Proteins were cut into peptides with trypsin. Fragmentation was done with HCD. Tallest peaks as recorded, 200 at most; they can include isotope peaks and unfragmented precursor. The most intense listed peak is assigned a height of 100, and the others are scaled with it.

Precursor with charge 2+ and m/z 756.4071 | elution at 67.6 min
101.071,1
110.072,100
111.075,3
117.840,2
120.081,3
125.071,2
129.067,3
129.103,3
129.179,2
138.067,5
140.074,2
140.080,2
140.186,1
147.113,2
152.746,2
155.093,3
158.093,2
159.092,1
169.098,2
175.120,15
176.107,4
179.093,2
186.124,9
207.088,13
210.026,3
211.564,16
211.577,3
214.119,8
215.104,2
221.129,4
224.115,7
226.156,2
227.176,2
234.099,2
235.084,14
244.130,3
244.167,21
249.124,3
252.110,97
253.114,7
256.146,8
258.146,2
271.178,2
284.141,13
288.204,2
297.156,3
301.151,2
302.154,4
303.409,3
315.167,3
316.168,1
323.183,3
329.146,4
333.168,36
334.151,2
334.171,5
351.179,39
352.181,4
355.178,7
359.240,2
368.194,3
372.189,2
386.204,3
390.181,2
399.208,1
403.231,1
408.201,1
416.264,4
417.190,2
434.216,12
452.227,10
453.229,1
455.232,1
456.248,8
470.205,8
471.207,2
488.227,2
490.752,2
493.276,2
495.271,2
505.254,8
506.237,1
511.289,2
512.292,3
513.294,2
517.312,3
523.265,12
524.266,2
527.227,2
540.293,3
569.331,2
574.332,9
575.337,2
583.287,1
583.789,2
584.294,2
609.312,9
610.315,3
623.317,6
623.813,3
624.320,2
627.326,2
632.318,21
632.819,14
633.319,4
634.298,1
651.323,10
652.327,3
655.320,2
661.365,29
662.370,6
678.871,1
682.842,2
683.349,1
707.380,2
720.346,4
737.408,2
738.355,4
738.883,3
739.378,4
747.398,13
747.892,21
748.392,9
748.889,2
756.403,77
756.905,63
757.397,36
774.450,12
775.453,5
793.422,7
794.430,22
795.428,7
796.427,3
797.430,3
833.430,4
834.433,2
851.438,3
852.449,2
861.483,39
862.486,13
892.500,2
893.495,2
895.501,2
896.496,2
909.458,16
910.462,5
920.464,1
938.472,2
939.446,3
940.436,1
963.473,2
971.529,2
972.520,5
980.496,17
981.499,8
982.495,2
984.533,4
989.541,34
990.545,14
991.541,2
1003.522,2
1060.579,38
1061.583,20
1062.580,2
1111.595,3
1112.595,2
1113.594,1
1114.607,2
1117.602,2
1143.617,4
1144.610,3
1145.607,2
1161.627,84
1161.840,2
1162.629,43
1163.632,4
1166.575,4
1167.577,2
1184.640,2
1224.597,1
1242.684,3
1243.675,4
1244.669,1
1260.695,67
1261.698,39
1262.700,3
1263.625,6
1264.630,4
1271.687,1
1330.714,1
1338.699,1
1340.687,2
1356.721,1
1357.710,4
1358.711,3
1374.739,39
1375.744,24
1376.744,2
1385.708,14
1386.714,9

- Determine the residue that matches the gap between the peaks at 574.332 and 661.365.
  The difference is 87.033, which corresponds to serine (S), residue mass 87.032.

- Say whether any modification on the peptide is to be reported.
  None.

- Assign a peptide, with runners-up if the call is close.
  HNVTAQSISGTGALR
Confidence in the match: 0.99

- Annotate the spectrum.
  {"175.12": "y1 +R", "288.20": "y2 +L", "359.24": "y3 +A", "416.26": "y4 +G", "517.31": "y5 +T", "574.33": "y6 +G", "661.37": "y7 +S", "774.45": "y8 +I", "861.48": "y9 +S", "989.54": "y10 +Q", "495.27": "y10^2", "1060.58": "y11 +A", "1161.63": "y12 +T", "1260.70": "y13 +V", "1374.74": "y14 +N", "252.11": "b2 +HN", "351.18": "b3 +V", "452.23": "b4 +T", "523.27": "b5 +A", "651.32": "b6 +Q", "738.36": "b7 +S", "851.44": "b8 +I", "938.47": "b9 +S", "1224.60": "b13", "158.09": "y1-NH3", "271.18": "y2-NH3", "971.53": "y10-H2O", "972.52": "y10-NH3", "1143.62": "y12-H2O", "1242.68": "y13-H2O", "1243.68": "y13-NH3", "1356.72": "y14-H2O", "1357.71": "y14-NH3", "678.87": "y14-H2O^2", "234.10": "b2-H2O", "235.08": "b2-NH3", "333.17": "b3-H2O", "334.15": "b3-NH3", "434.22": "b4-H2O", "505.25": "b5-H2O", "506.24": "b5-NH3", "634.30": "b6-NH3", "720.35": "b7-H2O", "833.43": "b8-H2O", "920.46": "b9-H2O", "224.12": "a2", "323.18": "a3", "747.40": "precursor-H2O^2", "747.89": "precursor-NH3^2", "756.40": "precursor^2", "129.07": "internal GA", "186.12": "internal NV-CO", "214.12": "internal NV", "258.15": "internal ISG", "297.16": "internal NVT-H2O", "301.15": "internal TAQ", "315.17": "internal NVT", "386.20": "internal NVTA", "101.07": "imm. Q", "110.07": "imm. H", "111.08": "imm. H 13C", "253.11": "b2 13C", "316.17": "internal NVT 13C", "334.17": "b3-H2O 13C", "352.18": "b3 13C", "453.23": "b4 13C", "524.27": "b5 13C", "575.34": "y6 13C", "652.33": "b6 13C", "662.37": "y7 13C", "748.39": "precursor-NH3^2 13C", "748.89": "precursor-NH3^2 13C2", "756.91": "precursor^2 13C", "775.45": "y8 13C", "834.43": "b8-H2O 13C", "852.45": "b8 13C", "862.49": "y9 13C", "990.55": "y10 13C", "991.54": "y10 13C2", "1061.58": "y11 13C", "1062.58": "y11 13C2", "1162.63": "y12 13C", "1163.63": "y12 13C2", "1244.67": "y13-NH3 13C", "1261.70": "y13 13C", "1262.70": "y13 13C2", "1358.71": "y14-NH3 13C", "1375.74": "y14 13C", "1376.74": "y14 13C2"}

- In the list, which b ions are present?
  b2, b3, b4, b5, b6, b7, b8, b9 and b13.

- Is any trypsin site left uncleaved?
  Zero missed sites.

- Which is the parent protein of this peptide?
  Aspartate aminotransferase (Got2-RA, H5V866), residues 127 to 141 (shared; other genes: 1).

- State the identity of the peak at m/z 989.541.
  That peak, m/z 989.541, is y10: the last 10 residues (QSISGTGALR), charge 1+.